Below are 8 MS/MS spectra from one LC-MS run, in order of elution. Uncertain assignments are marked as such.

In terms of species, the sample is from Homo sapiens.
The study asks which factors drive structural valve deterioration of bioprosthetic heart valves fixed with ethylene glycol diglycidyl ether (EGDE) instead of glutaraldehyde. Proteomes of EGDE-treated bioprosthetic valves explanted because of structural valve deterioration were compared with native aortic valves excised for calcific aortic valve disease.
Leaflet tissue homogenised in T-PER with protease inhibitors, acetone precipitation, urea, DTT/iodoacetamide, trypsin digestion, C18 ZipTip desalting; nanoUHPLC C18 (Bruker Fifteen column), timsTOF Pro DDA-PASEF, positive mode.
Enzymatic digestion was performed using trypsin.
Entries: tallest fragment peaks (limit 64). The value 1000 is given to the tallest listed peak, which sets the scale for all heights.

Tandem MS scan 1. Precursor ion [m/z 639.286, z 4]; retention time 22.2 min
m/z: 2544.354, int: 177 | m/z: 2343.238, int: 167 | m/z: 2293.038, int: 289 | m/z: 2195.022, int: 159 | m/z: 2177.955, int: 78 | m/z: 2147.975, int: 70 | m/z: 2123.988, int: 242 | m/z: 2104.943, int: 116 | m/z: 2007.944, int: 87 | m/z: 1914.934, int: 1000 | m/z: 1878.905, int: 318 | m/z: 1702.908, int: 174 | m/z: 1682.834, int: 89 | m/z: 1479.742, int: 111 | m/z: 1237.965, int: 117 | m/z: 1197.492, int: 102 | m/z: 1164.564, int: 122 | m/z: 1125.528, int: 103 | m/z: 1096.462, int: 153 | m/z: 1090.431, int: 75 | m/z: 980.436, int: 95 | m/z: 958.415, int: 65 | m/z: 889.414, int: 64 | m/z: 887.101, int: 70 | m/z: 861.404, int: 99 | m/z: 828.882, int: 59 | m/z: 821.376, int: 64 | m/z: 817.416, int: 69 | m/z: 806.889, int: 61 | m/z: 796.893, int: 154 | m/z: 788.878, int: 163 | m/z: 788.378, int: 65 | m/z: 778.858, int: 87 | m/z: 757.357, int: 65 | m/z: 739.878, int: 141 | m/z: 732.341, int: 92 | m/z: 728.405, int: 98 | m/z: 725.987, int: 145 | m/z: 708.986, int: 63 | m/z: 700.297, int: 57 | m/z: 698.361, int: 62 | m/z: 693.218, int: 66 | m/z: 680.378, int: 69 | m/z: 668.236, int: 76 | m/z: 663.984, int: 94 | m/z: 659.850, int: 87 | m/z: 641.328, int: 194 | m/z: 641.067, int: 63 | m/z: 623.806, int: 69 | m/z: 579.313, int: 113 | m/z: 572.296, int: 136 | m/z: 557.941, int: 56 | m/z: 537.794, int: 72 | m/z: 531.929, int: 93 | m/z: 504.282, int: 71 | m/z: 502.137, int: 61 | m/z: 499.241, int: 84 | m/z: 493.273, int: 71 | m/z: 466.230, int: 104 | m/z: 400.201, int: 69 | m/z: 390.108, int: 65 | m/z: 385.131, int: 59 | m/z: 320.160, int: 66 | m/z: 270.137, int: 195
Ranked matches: no confident match
Observed mass: 2553.115 Da

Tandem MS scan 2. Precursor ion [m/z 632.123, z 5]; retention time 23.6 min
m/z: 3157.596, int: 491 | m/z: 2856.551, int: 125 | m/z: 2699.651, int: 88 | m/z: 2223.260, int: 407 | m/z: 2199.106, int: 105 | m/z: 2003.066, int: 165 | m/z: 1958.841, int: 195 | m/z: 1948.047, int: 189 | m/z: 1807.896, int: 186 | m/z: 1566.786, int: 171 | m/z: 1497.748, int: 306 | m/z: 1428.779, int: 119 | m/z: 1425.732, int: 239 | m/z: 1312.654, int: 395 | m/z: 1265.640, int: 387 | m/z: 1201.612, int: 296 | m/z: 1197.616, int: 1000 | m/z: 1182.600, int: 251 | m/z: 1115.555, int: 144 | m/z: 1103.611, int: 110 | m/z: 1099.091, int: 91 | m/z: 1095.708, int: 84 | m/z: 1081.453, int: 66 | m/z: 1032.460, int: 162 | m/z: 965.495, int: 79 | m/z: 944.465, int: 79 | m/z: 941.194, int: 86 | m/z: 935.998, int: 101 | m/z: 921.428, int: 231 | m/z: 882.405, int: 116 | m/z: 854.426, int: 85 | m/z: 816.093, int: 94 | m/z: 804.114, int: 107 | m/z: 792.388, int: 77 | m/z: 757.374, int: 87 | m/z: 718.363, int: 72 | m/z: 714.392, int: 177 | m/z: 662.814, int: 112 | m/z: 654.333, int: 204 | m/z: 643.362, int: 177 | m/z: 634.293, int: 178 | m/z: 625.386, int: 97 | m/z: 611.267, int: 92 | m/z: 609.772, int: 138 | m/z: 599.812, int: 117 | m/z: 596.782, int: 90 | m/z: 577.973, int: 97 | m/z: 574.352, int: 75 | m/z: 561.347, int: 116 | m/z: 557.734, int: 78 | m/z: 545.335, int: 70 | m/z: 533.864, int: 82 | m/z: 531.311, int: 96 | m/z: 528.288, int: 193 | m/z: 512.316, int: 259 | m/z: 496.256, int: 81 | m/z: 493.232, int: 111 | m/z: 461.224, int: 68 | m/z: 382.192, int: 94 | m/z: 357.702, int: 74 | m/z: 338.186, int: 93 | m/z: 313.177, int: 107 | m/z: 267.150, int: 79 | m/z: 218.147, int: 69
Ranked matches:
- IREIMAMN[+0.9840]GNRPIPHIDPSRPMTPQQR (70%)
- IREIMAMNGN[+0.9840]RPIPHIDPSRPMTPQQR (5%)
These differ only in where the modification sits.
Observed mass: 3155.579 Da
Fragment assignments for the first candidate: 528.29 -> y4; 1197.62 -> y10; 1312.65 -> y11; 1425.73 -> y12; 1099.09 -> y19++; 512.32 -> b4; 643.36 -> b5; 714.39 -> b6; 357.70 -> b6++; 1497.75 -> b13; 577.97 -> b15+++; 313.18 -> b5-H2O++

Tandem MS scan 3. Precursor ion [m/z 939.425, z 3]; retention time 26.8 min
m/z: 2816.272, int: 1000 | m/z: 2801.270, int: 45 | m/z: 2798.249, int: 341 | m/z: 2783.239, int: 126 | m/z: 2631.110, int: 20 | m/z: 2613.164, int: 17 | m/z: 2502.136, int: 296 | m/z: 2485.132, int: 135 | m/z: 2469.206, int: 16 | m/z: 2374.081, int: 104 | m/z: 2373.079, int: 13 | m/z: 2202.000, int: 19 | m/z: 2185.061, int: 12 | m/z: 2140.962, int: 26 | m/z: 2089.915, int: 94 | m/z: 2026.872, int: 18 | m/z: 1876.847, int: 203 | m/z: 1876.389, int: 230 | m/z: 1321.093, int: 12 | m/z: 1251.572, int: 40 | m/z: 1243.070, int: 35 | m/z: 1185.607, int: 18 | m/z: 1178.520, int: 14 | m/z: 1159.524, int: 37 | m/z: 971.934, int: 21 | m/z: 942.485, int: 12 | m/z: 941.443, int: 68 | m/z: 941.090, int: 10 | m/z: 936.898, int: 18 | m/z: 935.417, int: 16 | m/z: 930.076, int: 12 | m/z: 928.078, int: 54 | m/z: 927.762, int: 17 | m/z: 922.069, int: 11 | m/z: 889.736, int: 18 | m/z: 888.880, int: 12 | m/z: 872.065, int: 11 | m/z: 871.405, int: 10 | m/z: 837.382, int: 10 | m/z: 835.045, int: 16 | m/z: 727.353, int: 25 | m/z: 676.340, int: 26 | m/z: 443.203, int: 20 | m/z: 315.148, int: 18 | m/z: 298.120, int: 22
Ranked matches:
- WQEGNVFSC[+57.0215]SVMHE[+14.0157]ALHNHYTQK (20%)
- WQE[+14.0157]GNVFSC[+57.0215]SVMHEALHNHYTQK (10%)
These differ only in where the modification sits.
Observed mass: 2815.253 Da
Fragment assignments for the first candidate: 676.34 -> y5; 2202.00 -> y18; 2373.08 -> y20; 2502.14 -> y21; 1251.57 -> y21++; 315.15 -> b2; 888.88 -> b15++; 2026.87 -> b17; 2140.96 -> b18; 1178.52 -> y20-NH3++; 2485.13 -> y21-NH3; 1243.07 -> y21-NH3++; 2613.16 -> y22-NH3; 298.12 -> b2-NH3; 936.90 -> b16-NH3++; 2816.27 -> p

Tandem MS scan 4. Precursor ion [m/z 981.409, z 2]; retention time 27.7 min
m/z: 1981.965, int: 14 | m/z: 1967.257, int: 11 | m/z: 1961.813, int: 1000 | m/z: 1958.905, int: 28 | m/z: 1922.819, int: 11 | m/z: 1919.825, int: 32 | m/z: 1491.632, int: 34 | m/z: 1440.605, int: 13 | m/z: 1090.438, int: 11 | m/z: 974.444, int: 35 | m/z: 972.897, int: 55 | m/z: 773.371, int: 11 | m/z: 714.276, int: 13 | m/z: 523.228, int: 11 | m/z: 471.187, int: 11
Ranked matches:
- C[+39.9949]VDINEC[+57.0215]VTDLHTC[+57.0215]SR (35%)
Observed mass: 1960.803 Da
Fragment assignments: 523.23 -> y4; 773.37 -> y6; 1491.63 -> y12; 471.19 -> b4; 714.28 -> b6; 972.90 -> p-NH3++; 1961.81 -> p

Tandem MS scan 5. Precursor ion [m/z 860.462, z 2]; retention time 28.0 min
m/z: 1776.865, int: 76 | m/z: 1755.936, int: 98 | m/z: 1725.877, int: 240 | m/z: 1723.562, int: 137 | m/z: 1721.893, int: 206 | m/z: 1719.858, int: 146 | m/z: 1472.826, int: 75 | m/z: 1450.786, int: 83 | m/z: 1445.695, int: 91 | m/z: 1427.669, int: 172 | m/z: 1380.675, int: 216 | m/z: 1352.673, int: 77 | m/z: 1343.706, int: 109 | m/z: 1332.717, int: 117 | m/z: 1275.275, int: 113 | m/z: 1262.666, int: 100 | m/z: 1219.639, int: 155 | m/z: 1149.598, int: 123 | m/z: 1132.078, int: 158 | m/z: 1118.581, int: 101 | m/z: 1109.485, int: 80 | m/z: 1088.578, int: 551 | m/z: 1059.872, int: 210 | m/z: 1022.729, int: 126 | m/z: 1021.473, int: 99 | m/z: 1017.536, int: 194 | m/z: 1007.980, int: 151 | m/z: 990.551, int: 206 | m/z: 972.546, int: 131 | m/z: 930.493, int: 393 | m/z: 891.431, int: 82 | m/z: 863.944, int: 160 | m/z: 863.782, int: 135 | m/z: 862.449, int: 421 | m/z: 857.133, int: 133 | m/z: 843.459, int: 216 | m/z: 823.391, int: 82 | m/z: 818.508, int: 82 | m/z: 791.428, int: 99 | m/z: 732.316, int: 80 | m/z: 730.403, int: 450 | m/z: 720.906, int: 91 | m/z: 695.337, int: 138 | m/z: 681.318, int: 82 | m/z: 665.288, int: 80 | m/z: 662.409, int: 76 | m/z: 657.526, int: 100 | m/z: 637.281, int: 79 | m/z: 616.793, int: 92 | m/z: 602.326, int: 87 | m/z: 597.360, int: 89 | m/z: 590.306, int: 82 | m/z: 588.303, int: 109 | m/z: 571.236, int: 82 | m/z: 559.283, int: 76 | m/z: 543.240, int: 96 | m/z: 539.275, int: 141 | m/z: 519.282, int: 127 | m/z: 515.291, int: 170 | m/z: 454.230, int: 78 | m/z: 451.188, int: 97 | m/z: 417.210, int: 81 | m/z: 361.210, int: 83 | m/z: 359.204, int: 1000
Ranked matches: unidentified
Observed mass: 1718.909 Da

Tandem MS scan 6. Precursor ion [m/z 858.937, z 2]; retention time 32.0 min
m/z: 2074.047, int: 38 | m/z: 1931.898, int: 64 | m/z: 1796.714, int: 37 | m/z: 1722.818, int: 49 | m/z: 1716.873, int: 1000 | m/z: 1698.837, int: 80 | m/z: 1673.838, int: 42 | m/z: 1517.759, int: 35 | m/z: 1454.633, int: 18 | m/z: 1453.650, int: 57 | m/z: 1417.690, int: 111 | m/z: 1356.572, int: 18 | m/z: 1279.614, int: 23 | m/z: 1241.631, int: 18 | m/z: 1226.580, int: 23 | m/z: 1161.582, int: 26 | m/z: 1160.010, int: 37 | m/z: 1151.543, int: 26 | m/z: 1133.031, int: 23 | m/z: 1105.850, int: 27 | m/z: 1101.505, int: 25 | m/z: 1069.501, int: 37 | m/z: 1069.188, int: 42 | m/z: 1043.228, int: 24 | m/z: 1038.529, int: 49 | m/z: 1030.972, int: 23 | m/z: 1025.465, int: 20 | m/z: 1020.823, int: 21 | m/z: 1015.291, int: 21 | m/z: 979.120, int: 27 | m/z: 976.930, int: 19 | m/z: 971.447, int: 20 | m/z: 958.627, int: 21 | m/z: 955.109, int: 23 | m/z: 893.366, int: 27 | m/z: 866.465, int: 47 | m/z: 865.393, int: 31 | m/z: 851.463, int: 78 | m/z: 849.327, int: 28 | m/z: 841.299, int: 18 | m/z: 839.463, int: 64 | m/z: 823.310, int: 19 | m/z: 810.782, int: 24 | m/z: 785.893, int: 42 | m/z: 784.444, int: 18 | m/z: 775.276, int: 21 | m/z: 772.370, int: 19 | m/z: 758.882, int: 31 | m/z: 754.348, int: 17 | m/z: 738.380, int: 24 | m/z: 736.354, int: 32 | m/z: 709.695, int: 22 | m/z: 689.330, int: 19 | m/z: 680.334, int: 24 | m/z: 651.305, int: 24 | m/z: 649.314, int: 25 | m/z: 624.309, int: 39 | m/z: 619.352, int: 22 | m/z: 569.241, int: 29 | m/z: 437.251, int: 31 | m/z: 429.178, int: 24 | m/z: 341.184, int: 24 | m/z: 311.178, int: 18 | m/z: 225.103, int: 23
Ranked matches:
- TVVHQDWLNGKEYK (80%)
Observed mass: 1715.859 Da
Fragment assignments: 738.38 -> y6; 851.46 -> y7; 1417.69 -> y11; 758.88 -> y12++; 437.25 -> b4; 680.33 -> b6; 785.89 -> b13++; 1716.87 -> p

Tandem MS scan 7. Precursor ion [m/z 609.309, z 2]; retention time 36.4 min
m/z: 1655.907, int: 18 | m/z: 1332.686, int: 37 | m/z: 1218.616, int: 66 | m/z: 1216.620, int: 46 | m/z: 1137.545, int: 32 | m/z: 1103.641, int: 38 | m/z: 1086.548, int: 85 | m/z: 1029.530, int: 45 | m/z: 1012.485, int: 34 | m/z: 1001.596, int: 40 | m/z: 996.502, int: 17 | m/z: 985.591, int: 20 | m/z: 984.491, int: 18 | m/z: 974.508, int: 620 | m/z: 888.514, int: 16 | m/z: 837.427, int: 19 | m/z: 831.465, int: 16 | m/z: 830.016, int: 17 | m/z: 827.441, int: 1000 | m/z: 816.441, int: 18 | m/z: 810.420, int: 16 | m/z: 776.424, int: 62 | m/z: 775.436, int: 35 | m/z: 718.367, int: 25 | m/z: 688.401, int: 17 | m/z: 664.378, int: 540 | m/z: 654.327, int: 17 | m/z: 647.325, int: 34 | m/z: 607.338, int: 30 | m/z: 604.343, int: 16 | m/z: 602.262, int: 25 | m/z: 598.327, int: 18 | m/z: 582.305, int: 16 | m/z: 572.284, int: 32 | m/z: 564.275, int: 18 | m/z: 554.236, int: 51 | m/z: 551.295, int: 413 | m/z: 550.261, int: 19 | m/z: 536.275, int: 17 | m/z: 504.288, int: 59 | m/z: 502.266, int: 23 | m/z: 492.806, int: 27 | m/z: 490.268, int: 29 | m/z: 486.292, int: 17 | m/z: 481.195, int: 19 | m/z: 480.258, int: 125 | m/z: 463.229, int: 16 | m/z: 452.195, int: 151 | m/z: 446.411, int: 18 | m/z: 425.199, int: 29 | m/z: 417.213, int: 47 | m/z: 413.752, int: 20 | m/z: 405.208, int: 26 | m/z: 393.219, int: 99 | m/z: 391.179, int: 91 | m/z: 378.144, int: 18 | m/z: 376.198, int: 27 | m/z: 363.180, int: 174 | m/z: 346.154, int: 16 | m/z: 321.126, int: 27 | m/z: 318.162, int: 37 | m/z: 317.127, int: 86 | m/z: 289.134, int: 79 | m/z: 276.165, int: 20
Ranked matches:
- [+57.0215]-WFYIASAFR (90%)
Mods: carbamidomethylation on the N-terminus
Bonds covered: 6 of 8
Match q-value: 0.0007
Observed mass: 1216.603 Da
Fragment assignments: 393.22 -> y3; 480.26 -> y4; 551.30 -> y5; 664.38 -> y6; 827.44 -> y7; 974.51 -> y8; 391.18 -> b2; 554.24 -> b3; 376.20 -> y3-NH3; 463.23 -> y4-NH3; 810.42 -> y7-NH3; 363.18 -> a2

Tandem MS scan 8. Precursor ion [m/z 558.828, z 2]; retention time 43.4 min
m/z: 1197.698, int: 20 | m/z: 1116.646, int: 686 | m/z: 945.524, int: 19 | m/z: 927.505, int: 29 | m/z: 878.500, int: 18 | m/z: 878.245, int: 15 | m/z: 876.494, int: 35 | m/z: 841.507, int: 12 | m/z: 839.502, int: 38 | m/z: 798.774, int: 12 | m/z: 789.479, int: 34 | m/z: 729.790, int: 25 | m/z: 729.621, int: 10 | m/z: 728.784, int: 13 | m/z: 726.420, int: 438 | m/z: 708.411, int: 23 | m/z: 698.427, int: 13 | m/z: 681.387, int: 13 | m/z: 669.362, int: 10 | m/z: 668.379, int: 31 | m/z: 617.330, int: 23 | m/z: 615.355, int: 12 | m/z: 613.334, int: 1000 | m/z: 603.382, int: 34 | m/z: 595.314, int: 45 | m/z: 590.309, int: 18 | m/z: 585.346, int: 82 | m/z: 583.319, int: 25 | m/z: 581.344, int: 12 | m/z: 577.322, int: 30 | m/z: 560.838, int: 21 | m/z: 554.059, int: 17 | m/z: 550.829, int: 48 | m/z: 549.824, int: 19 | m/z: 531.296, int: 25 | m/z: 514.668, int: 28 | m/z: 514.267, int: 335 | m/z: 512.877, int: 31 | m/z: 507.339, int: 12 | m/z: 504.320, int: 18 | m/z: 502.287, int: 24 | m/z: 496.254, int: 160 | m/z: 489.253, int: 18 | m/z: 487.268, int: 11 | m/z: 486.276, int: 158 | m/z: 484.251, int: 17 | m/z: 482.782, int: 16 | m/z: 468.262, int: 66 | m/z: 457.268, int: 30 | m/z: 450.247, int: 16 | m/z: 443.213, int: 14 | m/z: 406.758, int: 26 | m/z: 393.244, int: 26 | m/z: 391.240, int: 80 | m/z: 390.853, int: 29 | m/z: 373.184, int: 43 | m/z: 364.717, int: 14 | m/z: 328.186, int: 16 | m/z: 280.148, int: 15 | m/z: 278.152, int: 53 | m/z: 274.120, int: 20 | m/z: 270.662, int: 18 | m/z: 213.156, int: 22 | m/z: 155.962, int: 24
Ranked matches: no reliable match
Observed mass: 1115.641 Da